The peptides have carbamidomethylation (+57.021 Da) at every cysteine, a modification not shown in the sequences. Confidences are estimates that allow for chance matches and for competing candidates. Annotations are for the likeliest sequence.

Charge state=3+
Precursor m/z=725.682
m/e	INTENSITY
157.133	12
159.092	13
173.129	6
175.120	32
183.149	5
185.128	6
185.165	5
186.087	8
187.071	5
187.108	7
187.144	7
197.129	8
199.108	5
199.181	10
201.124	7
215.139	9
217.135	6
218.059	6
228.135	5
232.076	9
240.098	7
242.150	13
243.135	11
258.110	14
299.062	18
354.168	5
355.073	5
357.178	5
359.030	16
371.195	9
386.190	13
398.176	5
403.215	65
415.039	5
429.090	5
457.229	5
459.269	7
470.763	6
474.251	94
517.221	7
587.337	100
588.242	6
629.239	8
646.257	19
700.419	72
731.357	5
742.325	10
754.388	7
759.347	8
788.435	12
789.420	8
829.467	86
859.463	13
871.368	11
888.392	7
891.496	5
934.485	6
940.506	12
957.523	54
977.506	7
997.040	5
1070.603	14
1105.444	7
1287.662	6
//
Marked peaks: {"y1": 175.120, "y3": 403.215, "y4": 474.251, "y5": 587.337, "y6": 700.419, "y7": 829.467, "y8": 957.523, "y9": 1070.603, "y11": 1287.662, "b2": 232.076, "b4": 517.221, "b6": 759.347, "b7": 888.392, "b9": 1105.444, "y3-NH3": 386.190, "y4-NH3": 457.229, "b5-NH3": 629.239, "b6-NH3": 742.325, "b7-NH3": 871.368, "a6": 731.357, "int IA-CO": 157.133, "int IA": 185.128, "int EG": 187.071, "int EL-CO": 215.139, "int GC": 218.059, "int QE-H2O": 240.098, "int LQ": 242.150, "int EL": 243.135, "int QE": 258.110, "int NEL": 357.178, "int LQE": 371.195}
ID: ACK[Carbamyl]NELEGCLQELIAPMR (0.90)
Elemental formula: C89H151N27O30S3 | Theoretical neutral mass: 2174.0282 Da | Intensity explained: 73% | Bonds covered: 12 of 17 | Protein: Tryptophan--tRNA ligase (trpS, A0A7H8U9I1) | Organism: Enterobacter cloacae | Measured neutral mass: 2174.024 Da

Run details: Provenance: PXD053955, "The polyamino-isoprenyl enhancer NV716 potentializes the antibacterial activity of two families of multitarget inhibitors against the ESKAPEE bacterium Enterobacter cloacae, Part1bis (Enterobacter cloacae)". This sample is of Enterobacter cloacae origin. Cells treated overnight with probe plus NV716 were bead-lysed, clicked to desthiobiotin-PEG3-azide and enriched on streptavidin. Proteins ran briefly into a NuPAGE gel and were trypsin digested. LC-MS/MS ran on a Q Exactive Plus with HCD, label-free quantification. Experimental condition: strain: ATCC 23355; material: cell lysate; extract: streptavidin enrichment of click-labelled proteins. Digestion of the proteins employed trypsin. Data were collected on Q Exactive Plus. Processing: isotope clusters collapsed and converted to charge 1; other peaks left as measured.